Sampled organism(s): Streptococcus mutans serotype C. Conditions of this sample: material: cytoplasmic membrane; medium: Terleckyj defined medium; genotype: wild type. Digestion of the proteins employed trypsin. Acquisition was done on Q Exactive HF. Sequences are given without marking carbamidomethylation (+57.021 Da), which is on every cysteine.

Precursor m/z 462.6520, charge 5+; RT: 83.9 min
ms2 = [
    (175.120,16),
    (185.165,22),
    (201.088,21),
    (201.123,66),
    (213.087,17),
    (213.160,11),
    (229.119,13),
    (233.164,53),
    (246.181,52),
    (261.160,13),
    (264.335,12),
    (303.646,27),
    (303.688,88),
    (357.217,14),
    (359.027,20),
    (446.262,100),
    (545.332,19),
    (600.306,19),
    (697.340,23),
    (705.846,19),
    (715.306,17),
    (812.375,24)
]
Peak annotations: 246.181 is y2 +VK, 446.262 is y4 +AE, 545.332 is y5 +V, 261.160 is b2 +LF, 705.846 is b11^2, 357.217 is y3-H2O, 233.164 is a2, 185.165 is internal IV-CO, 201.088 is internal AE, 201.123 is internal EV-CO, 213.160 is internal IV, 229.119 is internal EV
Best candidate: LFDFLKEHHDQLQIVAEVK (prob. 0.90)
Modified residues: none
Formula: C107H165N27O30
Mass error: +0.9 ppm
Intensity explained: 61%
Bonds covered: 5 of 18
Source protein: Indole-3-glycerol phosphate synthase (trpC, Q8DVF5)
Taxon: Streptococcus mutans